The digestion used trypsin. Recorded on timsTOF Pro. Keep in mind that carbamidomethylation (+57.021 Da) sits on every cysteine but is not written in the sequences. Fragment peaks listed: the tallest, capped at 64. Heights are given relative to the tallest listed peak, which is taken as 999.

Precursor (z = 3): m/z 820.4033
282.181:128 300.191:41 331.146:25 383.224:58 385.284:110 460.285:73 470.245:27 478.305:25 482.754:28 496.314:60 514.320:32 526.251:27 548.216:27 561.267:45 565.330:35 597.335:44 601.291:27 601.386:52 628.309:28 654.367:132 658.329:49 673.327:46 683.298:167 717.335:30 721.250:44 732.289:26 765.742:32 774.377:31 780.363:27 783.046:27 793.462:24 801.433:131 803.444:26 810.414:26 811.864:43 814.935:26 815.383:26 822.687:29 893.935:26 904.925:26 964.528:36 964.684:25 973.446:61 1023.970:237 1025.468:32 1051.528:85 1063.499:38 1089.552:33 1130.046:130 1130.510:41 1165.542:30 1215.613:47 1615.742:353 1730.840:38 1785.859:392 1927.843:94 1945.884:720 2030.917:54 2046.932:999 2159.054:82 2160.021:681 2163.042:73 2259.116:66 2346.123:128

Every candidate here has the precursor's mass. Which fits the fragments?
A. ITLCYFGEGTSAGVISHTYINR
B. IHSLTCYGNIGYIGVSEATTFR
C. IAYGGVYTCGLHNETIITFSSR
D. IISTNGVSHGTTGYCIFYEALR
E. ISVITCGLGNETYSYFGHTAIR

E (ISVITCGLGNETYSYFGHTAIR). b and y ions matched: 1 for A, 1 for B, 1 for C, 2 for D and 19 for E.

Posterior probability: 99%
Peak identities: b3-H2O (282.181) | b3 (300.191) | int(CGL) (331.146) | y4 (460.285) | y8(2+) (482.754) | b5-H2O (496.314) | b5 (514.320) | y5 (597.335) | y6 (654.367) | y11(2+) (658.329) | y7 (801.433) | y17(2+) (973.446) | y18(2+) (1023.970) | y9 (1051.528) | y20(2+) (1130.046) | y14 (1615.742) | y16 (1785.859) | y17-H2O (1927.843) | y17 (1945.884) | y18 (2046.932) | y19 (2160.021) | y20 (2259.116) | y21 (2346.123)